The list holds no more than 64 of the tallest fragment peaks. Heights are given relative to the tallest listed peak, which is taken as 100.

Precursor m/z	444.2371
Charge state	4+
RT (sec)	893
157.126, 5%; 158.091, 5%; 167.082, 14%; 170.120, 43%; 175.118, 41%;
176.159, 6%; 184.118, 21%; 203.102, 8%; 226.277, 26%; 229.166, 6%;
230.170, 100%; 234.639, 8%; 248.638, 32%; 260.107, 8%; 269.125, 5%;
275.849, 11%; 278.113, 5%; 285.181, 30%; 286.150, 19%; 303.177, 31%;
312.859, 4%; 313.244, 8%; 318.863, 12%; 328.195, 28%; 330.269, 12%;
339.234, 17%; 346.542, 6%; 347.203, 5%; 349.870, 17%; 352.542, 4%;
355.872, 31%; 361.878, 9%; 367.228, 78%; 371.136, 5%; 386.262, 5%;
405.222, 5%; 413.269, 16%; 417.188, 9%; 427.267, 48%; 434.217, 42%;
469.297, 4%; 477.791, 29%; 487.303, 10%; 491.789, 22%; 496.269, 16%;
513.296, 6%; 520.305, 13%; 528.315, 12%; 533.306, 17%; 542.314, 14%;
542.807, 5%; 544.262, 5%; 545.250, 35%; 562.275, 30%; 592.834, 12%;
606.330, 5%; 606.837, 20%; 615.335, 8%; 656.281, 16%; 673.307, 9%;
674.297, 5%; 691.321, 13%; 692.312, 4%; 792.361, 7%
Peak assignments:
- 230.17: cleaved tag
- 367.23: b1
- 427.27: b3++
- 434.22: y3
- 175.12: y1
- 545.25: y4-NH3
- 248.64: b2++
- 303.18: y2
- 285.18: b3+++
- 562.28: y4
- 328.20: b4+++
- 491.79: b4++
- 184.12: b1++
- 606.84: b6++
- 286.15: y2-NH3
- 339.23: a1
- 533.31: b5-H2O++
- 496.27: b2
- 542.31: b5++
- 691.32: y5
- 487.30: internal-EK[TMT6plex]
- 361.88: b5+++
- 673.31: y5-H2O
- 417.19: y3-NH3
- 260.11: internal-QM
- 792.36: y6
- 544.26: y4-H2O
- 674.30: y5-NH3
- 158.09: y1-NH3
- 469.30: internal-EK[TMT6plex]-H2O
First choice: [TMT6plex]-HEK[TMT6plex]ETEQMQR - 99%
Elemental formula: C68[13C]8H126N20[15N]2O24S | Calculated monoisotopic mass: 1772.9245 Da | Error: -2.9 ppm | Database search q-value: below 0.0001 | Neutral mass: 1772.919 Da | Stretches of unproven order: none

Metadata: Sample origin: Homo sapiens. Recorded for this sample: strain: SaOS-2; material: osteosarcoma cells; tmt mix: MST4 overexpression and empty vector control, three replicates each. Proteins were digested with trypsin. Note that the data were acquired on Orbitrap Fusion with HCD fragmentation.